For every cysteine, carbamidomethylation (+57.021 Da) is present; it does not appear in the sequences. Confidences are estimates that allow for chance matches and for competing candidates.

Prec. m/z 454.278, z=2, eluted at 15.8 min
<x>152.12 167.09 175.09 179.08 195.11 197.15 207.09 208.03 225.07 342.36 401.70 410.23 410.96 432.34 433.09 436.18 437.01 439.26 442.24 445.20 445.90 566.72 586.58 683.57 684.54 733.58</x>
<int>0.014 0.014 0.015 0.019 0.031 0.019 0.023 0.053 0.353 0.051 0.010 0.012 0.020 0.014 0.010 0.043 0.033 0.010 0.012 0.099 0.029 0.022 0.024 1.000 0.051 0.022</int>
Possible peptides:
- SHPGLLKR - 99%
Mods: none; Chemical formula: C40H70N14O10; Share of listed intensity explained: 81%; Backbone bonds with an ion: 3 of 7; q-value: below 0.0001; Source protein: Transcription termination/antitermination protein NusA (nusA, A0A0H3K8E2); Precursor neutral mass: 906.541 Da
Assigned peaks:
  207.09 b2-18
  225.07 b2
  342.36 y6^2
  445.20 p-18^2
  586.58 y5
  683.57 y6
  684.54 y6 13C
  733.58 b7

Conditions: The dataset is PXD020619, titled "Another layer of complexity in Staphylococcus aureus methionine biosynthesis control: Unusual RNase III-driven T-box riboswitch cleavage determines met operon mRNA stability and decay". The sample comes from Staphylococcus aureus subsp. aureus str. Newman. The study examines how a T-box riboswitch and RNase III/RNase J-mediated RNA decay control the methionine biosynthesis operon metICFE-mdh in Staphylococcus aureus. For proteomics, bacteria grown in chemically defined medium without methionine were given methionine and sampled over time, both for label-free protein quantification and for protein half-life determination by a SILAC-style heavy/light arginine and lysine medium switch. Peptides were generated by digestion with trypsin. Acquired with CID fragmentation. Fragment tolerance: 0.5 m/z.